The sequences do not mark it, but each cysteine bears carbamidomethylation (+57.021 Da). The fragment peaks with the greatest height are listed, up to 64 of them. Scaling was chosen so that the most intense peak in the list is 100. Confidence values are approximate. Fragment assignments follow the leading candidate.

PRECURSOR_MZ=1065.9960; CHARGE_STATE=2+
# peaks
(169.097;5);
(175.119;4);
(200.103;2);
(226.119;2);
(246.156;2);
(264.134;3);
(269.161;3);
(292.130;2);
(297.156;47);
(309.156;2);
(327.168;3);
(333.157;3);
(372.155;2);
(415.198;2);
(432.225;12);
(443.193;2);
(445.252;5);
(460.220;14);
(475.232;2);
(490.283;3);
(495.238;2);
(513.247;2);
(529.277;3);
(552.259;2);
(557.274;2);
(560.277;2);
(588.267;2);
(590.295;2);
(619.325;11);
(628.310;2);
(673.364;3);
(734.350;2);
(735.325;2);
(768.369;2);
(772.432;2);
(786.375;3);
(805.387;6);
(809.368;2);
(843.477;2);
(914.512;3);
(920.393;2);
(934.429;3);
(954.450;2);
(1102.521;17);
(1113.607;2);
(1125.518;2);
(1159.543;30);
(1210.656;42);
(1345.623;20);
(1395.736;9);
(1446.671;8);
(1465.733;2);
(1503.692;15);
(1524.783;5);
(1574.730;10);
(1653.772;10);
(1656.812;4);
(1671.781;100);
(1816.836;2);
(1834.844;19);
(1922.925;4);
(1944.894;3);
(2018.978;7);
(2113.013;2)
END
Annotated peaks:
169.10 → b(2)
175.12 → y(1)
200.10 → int AQ
226.12 → int PAG
246.16 → y(2)
264.13 → int QY-CO
269.16 → a(3)
292.13 → int QY
297.16 → b(3)
327.17 → int PAGT
432.23 → a(4)
443.19 → b(4)-NH3
460.22 → b(4)
490.28 → y(4)
513.25 → int PAGTW
529.28 → a(5)
557.27 → b(5)
619.33 → y(5)
628.31 → b(6)
734.35 → y(6)
768.37 → b(8)-H2O
786.38 → b(8)
805.39 → y(7)
934.43 → y(8)
954.45 → b(9)-H2O
1102.52 → y(10)
1159.54 → y(11)
1345.62 → y(12)
1446.67 → y(13)
1503.69 → y(14)
1574.73 → y(15)
1653.77 → y(16)-H2O
1671.78 → y(16)
1816.84 → y(17)-H2O
1834.84 → y(17)
1944.89 → y(18)-H2O
Suggested sequence: PAQYPAGTWGPAEADEMLAR 99%
Mods: none
Share of listed intensity explained: 76%
Bonds covered: 16 of 19
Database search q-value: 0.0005
From protein: Glucose-6-phosphate 1-dehydrogenase (zwf, A0ABY3ZA83)
Location: 480-499
Order taken from the database: P1-A2, P11-A12, M17-L18

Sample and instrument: Source organism: Streptomyces rimosus subsp. rimosus. Sample conditions: material: cells. The protease here was trypsin. MS/MS acquired on Q Exactive HF. Note that fragments of known charge are reported as if singly charged.